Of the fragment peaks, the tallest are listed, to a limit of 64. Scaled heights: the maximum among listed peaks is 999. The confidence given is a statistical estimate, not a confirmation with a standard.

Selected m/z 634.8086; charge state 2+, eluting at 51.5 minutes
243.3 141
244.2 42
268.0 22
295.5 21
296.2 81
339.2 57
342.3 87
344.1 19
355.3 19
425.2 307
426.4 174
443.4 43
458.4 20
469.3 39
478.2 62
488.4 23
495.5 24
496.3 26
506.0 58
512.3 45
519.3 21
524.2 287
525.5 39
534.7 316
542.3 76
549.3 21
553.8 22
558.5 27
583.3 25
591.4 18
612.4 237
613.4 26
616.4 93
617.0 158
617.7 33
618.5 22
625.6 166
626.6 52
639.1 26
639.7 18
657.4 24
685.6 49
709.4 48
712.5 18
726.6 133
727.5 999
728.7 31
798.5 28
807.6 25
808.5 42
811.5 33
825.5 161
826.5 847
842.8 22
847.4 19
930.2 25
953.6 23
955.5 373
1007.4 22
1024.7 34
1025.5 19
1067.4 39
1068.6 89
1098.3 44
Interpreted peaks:
mz,ion
339.2,y3 +GEK[Label:13C(6)]
612.4,y5 +WS
727.5,y6 +D
826.5,y7 +V
955.5,y8 +E
1068.6,y9 +L
534.7,y9++
443.4,b4
542.3,b5 +V
657.4,b6 +D
709.4,y6-H2O
808.5,y7-H2O
296.2,b3-H2O
425.2,b4-H2O
524.2,b5-H2O
825.5,b7-H2O
625.6,precursor-H2O++
613.4,y5 M+1
First choice: EALEVDWSGEK[Label:13C(6)]
Assignment confidence: very high
Modified residues: a heavy SILAC label on K11
Elemental formula: C49[13C]6H83N13O21
Monoisotopic mass: 1267.6028 Da
Precursor error: -0.1 ppm
Bonds covered: 6 of 10
Protein match: SUMO-activating enzyme subunit 1 (Sae1, Q9R1T2)
Measured neutral mass: 1267.603 Da

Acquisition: The sample derives from Mus musculus. Sample conditions: strain: TtT/GF; material: cultured cells; silac mix: vehicle (light) and SB431542 TGFβ receptor I inhibitor (heavy); fraction: fraction 2. enzyme=trypsin. The peptides were measured on LTQ Orbitrap. Expect fragment mass errors of up to 0.5 m/z.